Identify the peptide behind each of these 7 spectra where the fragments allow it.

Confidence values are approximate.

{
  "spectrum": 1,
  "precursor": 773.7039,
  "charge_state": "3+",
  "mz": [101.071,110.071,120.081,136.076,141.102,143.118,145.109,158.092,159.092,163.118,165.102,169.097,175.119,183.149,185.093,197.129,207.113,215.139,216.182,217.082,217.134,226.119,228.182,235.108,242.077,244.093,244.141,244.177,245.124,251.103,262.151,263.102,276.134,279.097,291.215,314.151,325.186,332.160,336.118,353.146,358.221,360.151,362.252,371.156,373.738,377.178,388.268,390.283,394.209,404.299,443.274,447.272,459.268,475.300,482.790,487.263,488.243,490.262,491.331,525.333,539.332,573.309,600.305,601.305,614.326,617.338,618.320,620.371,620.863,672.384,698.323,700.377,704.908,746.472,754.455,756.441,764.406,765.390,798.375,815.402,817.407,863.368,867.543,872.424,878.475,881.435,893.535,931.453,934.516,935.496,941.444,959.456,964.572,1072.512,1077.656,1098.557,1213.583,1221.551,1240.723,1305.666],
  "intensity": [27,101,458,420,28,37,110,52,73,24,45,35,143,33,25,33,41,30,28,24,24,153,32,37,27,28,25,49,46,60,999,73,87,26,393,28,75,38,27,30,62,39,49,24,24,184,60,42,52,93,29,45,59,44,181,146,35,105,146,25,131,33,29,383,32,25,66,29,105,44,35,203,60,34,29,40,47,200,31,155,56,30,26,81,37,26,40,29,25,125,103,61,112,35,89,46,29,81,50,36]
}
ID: [iTRAQ4plex]-VNENVDGSFDYGIFQIN[Deamidated]SR (secure, 99%)
Explained intensity: 61% | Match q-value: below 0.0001 | Protein's organism: Mus musculus | Neutral mass: 2318.090 Da
Ions assigned:
* 175.119 = y1 +R
* 262.151 = y2 +S
* 377.178 = y3 +N[Deamidated]
* 490.262 = y4 +I
* 618.320 = y5 +Q
* 765.390 = y6 +F
* 878.475 = y7 +I
* 935.496 = y8 +G
* 1098.557 = y9 +Y
* 1213.583 = y10 +D
* 244.177 = b1 +[iTRAQ4plex]-V
* 358.221 = b2 +N
* 487.263 = b3 +E
* 601.305 = b4 +N
* 700.377 = b5 +V
* 815.402 = b6 +D
* 872.424 = b7 +G
* 959.456 = b8 +S
* 1221.551 = b10 +FD
* 158.092 = y1-NH3
* 244.141 = y2-H2O
* 245.124 = y2-NH3
* 360.151 = y3-NH3
* 600.305 = y5-H2O
* 798.375 = b6-NH3
* 941.444 = b8-H2O
* 216.182 = a1
* 459.268 = a3
* 573.309 = a4
* 672.384 = a5
* 207.113 = int(SF-CO)
* 235.108 = int(SF)
* 244.093 = int(NE)
* 251.103 = int(DY-CO)
* 263.102 = int(FD)
* 276.134 = int(FQ)
* 279.097 = int(DY)
* 336.118 = int(DYG)
* 101.071 = imm(Q)
* 120.081 = imm(F)
* 136.076 = imm(Y)
* 145.109 = intact tag

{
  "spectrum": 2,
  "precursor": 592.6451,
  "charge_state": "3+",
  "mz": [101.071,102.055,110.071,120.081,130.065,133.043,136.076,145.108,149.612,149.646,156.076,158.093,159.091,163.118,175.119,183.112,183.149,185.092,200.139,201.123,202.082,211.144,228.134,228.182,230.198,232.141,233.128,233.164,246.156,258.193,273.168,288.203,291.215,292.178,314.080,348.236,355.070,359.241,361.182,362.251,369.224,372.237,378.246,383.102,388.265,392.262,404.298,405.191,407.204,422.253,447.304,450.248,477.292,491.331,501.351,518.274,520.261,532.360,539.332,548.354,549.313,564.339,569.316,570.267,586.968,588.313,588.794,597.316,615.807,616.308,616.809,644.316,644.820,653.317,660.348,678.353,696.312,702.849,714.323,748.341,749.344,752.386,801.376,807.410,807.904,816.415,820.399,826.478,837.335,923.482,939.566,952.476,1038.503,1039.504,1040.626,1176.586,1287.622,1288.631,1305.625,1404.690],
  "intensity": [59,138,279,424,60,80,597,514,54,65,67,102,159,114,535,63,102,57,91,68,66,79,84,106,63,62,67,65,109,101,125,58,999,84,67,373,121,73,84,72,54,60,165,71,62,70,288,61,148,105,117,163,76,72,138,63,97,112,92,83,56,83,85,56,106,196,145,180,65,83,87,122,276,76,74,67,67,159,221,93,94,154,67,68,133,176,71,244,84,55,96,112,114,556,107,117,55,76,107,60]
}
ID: [iTRAQ4plex]-QVVEGGYEVLNMK[iTRAQ4plex] with a sodium ion in place of a proton (+21.982 Da); the site is not settled (probable, 90%)
Protein's organism: Mus musculus | Neutral mass: 1774.913 Da
Ions assigned:
* 291.215 = y1 +K[iTRAQ4plex]
* 422.253 = y2 +M
* 1176.586 = y9
* 588.794 = y9++
* 1305.625 = y10 +E
* 653.317 = y10++
* 1404.690 = y11 +V
* 702.849 = y11++
* 752.386 = y12++ +V
* 273.168 = b1 +[iTRAQ4plex]-Q
* 372.237 = b2 +V
* 1287.622 = y10-H2O
* 644.316 = y10-H2O++
* 586.968 = parent-NH3+++
* 101.071 = imm(Q)
* 102.055 = imm(E)
* 136.076 = imm(Y)
* 145.108 = intact tag
* 1288.631 = y10-H2O iso1

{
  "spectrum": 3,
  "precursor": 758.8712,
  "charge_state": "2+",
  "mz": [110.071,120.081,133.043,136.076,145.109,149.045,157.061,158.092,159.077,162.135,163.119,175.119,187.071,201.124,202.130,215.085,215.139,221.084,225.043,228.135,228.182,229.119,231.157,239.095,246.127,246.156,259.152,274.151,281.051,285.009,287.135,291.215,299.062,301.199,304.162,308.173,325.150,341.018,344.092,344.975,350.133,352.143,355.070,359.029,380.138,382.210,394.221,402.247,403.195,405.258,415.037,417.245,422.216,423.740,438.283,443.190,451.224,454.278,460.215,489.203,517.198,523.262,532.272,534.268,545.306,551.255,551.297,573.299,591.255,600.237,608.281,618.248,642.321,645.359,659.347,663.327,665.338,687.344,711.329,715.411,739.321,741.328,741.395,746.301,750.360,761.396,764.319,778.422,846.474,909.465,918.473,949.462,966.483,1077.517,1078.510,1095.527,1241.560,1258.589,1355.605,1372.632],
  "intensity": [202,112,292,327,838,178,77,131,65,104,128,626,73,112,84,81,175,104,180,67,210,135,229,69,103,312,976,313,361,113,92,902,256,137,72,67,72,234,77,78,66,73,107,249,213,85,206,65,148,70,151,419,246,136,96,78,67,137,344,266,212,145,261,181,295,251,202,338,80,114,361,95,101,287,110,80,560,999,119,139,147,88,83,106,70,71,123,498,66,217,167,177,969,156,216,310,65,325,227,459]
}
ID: [iTRAQ4plex]-NYEGMID[Dehydrated]NYK[iTRAQ4plex] (probable, 90%)
Explained intensity: 42% | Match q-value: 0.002 | Protein's organism: Mus musculus | Neutral mass: 1515.728 Da
Ions assigned:
* 291.215 = y1 +K[iTRAQ4plex]
* 454.278 = y2 +Y
* 665.338 = y4 +D[Dehydrated]N
* 778.422 = y5 +I
* 909.465 = y6 +M
* 966.483 = y7 +G
* 1095.527 = y8 +E
* 1258.589 = y9 +Y
* 259.152 = b1 +[iTRAQ4plex]-N
* 422.216 = b2 +Y
* 551.255 = b3 +E
* 608.281 = b4 +G
* 739.321 = b5 +M
* 551.297 = y3-NH3
* 761.396 = y5-NH3
* 949.462 = y7-NH3
* 1077.517 = y8-H2O
* 1078.510 = y8-NH3
* 1241.560 = y9-NH3
* 591.255 = b4-NH3
* 231.157 = a1
* 394.221 = a2
* 523.262 = a3
* 711.329 = a5
* 750.360 = parent-NH3++
* 325.150 = int(ID[Dehydrated]N)
* 350.133 = int(YEG)
* 136.076 = imm(Y)
* 145.109 = intact tag

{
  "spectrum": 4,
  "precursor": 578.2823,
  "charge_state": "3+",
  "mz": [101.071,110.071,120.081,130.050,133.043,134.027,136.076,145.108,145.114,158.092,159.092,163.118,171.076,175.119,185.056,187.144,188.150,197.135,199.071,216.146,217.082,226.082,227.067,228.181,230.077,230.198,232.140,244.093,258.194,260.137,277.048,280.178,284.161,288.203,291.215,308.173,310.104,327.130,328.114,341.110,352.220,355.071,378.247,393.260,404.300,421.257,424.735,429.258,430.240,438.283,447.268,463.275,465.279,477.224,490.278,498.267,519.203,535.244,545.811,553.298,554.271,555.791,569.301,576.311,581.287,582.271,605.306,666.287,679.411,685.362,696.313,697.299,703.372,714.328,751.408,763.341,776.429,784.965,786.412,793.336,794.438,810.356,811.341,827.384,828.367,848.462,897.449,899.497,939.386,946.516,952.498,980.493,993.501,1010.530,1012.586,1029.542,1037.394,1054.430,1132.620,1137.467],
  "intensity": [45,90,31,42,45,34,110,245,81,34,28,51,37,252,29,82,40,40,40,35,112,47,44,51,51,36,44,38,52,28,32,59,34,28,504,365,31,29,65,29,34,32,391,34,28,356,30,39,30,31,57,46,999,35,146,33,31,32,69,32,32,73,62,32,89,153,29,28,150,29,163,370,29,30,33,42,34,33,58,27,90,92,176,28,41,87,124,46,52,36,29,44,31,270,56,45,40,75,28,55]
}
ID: [iTRAQ4plex]-YIC[Carbamidomethyl]DN[Deamidated]QDTISSK[iTRAQ4plex] (probable, 95%)
Explained intensity: 51% | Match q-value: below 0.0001 | Protein's organism: Bos taurus | Neutral mass: 1731.825 Da
Ions assigned:
* 291.215 = y1 +K[iTRAQ4plex]
* 378.247 = y2 +S
* 465.279 = y3 +S
* 679.411 = y5 +TI
* 794.438 = y6 +D
* 308.173 = b1 +[iTRAQ4plex]-Y
* 421.257 = b2 +I
* 581.287 = b3 +C[Carbamidomethyl]
* 696.313 = b4 +D
* 811.341 = b5 +N[Deamidated]
* 1054.430 = b7 +QD
* 447.268 = y3-H2O
* 776.429 = y6-H2O
* 793.336 = b5-H2O
* 1037.394 = b7-NH3
* 1137.467 = b8-H2O
* 280.178 = a1
* 393.260 = a2
* 553.298 = a3
* 199.071 = int(DT-H2O)
* 217.082 = int(DT)
* 244.093 = int(N[Deamidated]Q)
* 101.071 = imm(Q)
* 133.043 = imm(C(cam))
* 136.076 = imm(Y)
* 145.108 = intact tag

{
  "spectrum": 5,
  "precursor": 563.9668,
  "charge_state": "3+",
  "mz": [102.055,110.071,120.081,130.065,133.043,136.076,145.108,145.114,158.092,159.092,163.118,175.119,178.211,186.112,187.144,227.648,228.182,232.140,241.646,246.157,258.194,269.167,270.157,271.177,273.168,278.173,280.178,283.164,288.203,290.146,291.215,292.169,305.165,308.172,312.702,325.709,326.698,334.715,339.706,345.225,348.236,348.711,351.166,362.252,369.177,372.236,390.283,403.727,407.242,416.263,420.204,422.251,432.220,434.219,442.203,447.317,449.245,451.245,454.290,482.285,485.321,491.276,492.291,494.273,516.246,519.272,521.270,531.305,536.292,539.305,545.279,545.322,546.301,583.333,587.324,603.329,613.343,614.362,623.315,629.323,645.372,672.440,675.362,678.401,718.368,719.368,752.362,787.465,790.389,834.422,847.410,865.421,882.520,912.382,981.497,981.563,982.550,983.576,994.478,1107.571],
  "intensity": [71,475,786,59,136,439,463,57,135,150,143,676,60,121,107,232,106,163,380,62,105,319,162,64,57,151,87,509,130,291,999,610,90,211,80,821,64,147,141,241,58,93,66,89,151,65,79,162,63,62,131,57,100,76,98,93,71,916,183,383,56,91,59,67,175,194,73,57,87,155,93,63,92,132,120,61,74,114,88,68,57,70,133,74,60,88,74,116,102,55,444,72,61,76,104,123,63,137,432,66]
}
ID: [iTRAQ4plex]-SLHTLFGDE[Dehydrated]LC[Carbamidomethyl]K[iTRAQ4plex] (uncertain, 60%); alternatively [iTRAQ4plex]-SLHTLFGD[Dehydrated]ELC[Carbamidomethyl]K[iTRAQ4plex] (outside chance, 25%)
The peaks do not settle the modification site.
Protein's organism: Bos taurus | Neutral mass: 1688.879 Da
Ions assigned under the best match:
* 291.215 = y1 +K[iTRAQ4plex]
* 451.245 = y2 +C[Carbamidomethyl]
* 675.362 = y4 +E[Dehydrated]L
* 790.389 = y5 +D
* 847.410 = y6 +G
* 994.478 = y7 +F
* 1107.571 = y8 +L
* 232.140 = b1 +[iTRAQ4plex]-S
* 345.225 = b2 +L
* 482.285 = b3 +H
* 241.646 = b3++
* 583.333 = b4 +T
* 292.169 = b4++
* 348.711 = b5++ +L
* 434.219 = y2-NH3
* 545.279 = y8-H2O++
* 283.164 = b4-H2O++
* 678.401 = b5-H2O
* 339.706 = b5-H2O++
* 454.290 = a3
* 110.071 = imm(H)
* 120.081 = imm(F)
* 133.043 = imm(C(cam))
* 145.108 = intact tag

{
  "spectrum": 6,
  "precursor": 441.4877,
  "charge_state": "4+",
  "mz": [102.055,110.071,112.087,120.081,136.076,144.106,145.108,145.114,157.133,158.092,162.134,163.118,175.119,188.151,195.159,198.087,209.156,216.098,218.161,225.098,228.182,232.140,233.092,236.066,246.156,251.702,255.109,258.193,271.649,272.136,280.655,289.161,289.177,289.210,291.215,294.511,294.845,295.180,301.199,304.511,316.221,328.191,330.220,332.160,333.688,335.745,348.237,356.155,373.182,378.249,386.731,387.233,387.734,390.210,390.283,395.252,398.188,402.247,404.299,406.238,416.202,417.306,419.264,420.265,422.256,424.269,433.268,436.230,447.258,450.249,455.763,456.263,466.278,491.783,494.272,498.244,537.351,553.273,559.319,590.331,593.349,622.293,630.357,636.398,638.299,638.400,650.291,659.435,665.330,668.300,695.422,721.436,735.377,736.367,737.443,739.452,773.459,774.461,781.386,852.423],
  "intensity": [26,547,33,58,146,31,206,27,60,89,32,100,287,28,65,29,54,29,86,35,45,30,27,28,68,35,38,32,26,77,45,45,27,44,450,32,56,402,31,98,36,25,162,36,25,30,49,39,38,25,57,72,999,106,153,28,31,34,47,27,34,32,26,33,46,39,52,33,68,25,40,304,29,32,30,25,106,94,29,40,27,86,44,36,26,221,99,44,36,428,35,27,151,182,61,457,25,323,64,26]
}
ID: [iTRAQ4plex]-K[iTRAQ4plex]IEDHAIS[Formyl]YTNR (probable, 90%)
Explained intensity: 49% | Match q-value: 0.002 | Protein's organism: Mus musculus | Neutral mass: 1761.922 Da
Ions assigned:
* 175.119 = y1 +R
* 289.161 = y2 +N
* 390.210 = y3 +T
* 553.273 = y4 +Y
* 668.300 = y5 +S[Formyl]
* 781.386 = y6 +I
* 852.423 = y7 +A
* 417.306 = b1 +[iTRAQ4plex]-K[iTRAQ4plex]
* 209.156 = b1++
* 659.435 = b3 +IE
* 330.220 = b3++
* 774.461 = b4 +D
* 387.734 = b4++
* 456.263 = b5++ +H
* 304.511 = b5+++
* 491.783 = b6++ +A
* 328.191 = b6+++
* 158.092 = y1-NH3
* 272.136 = y2-NH3
* 373.182 = y3-NH3
* 650.291 = y5-H2O
* 447.258 = b5-H2O++
* 198.087 = int(TN-H2O)
* 216.098 = int(TN)
* 102.055 = imm(E)
* 110.071 = imm(H)
* 112.087 = imm(R-NH3)
* 136.076 = imm(Y)
* 145.108 = intact tag

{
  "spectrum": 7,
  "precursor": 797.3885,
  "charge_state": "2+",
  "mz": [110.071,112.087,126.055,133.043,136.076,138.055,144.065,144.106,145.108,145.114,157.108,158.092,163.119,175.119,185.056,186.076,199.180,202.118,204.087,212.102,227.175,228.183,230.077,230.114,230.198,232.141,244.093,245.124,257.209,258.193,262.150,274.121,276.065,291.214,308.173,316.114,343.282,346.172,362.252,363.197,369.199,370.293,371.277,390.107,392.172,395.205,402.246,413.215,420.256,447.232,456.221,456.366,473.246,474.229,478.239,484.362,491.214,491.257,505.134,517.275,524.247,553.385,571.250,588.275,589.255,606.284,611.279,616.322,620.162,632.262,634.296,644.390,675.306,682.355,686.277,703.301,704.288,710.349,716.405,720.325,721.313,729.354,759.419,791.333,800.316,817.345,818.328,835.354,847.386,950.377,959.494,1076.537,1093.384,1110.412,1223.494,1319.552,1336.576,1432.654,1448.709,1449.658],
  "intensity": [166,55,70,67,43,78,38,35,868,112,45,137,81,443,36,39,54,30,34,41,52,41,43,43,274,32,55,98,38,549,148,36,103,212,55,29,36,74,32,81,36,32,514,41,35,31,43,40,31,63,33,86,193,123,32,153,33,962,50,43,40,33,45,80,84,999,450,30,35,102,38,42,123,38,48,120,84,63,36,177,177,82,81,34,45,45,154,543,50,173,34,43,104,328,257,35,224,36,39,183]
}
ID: [iTRAQ4plex]-ILIC[Carbamidomethyl]DNN[Deamidated]DQTSR (favoured, 80%); alternatively [iTRAQ4plex]-ILIC[Carbamidomethyl]DN[Deamidated]NDQTSR (outside chance, 20%)
The peaks do not settle the modification site.
Protein's organism: Mus musculus | Neutral mass: 1592.762 Da
Ions assigned under the best match:
* 175.119 = y1 +R
* 262.150 = y2 +S
* 363.197 = y3 +T
* 491.257 = y4 +Q
* 606.284 = y5 +D
* 721.313 = y6 +N[Deamidated]
* 835.354 = y7 +N
* 950.377 = y8 +D
* 1110.412 = y9 +C[Carbamidomethyl]
* 1223.494 = y10 +I
* 1336.576 = y11 +L
* 258.193 = b1 +[iTRAQ4plex]-I
* 371.277 = b2 +L
* 484.362 = b3 +I
* 644.390 = b4 +C[Carbamidomethyl]
* 759.419 = b5 +D
* 157.108 = y1-H2O
* 158.092 = y1-NH3
* 245.124 = y2-NH3
* 346.172 = y3-NH3
* 473.246 = y4-H2O
* 474.229 = y4-NH3
* 588.275 = y5-H2O
* 589.255 = y5-NH3
* 703.301 = y6-H2O
* 704.288 = y6-NH3
* 817.345 = y7-H2O
* 818.328 = y7-NH3
* 1093.384 = y9-NH3
* 1319.552 = y11-NH3
* 230.198 = a1
* 343.282 = a2
* 456.366 = a3
* 199.180 = int(LI-CO)
* 202.118 = int(QT-CO)
* 212.102 = int(QT-H2O)
* 227.175 = int(LI)
* 230.077 = int(DN)
* 230.114 = int(QT)
* 244.093 = int(DQ)
* 274.121 = int(IC[Carbamidomethyl])
* 276.065 = int(C[Carbamidomethyl]D)
* 390.107 = int(C[Carbamidomethyl]DN)
* 505.134 = int(C[Carbamidomethyl]DNN[Deamidated])
* 112.087 = imm(R-NH3)
* 133.043 = imm(C(cam))
* 145.108 = intact tag

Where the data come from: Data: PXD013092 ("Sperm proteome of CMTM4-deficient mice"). The biological material was derived from Mus musculus. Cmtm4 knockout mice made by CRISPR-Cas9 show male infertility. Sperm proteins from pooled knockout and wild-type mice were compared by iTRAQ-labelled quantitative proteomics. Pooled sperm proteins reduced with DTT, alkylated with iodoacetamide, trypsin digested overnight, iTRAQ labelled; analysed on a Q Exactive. Sample details: material: sperm; itraq mix: Cmtm4 knockout and wild type. The digesting enzyme was trypsin. The mass spectrometer was Q Exactive.